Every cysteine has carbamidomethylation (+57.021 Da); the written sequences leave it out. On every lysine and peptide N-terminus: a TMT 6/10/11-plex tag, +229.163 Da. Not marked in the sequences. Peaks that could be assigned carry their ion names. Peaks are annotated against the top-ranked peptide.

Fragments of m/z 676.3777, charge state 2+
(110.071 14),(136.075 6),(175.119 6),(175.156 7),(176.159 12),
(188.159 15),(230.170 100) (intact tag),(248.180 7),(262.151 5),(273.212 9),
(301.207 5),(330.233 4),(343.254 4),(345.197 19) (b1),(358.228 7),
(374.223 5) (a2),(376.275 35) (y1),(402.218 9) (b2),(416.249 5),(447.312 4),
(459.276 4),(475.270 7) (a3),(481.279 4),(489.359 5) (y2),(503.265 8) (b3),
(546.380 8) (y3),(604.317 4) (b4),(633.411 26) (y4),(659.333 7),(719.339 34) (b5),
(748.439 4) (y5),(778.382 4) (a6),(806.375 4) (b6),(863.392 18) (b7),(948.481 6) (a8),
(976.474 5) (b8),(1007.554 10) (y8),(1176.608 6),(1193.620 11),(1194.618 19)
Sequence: DGTTDSGIK, 99%
Modifications: only the fixed ones
Calculated monoisotopic mass: 1350.7397 Da
Bonds covered: 8 of 8
Protein's organism: Homo sapiens
Measured neutral mass: 1350.741 Da

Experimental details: The analysed material came from Homo sapiens. Protein digestion was performed with trypsin. Instrument: Q Exactive.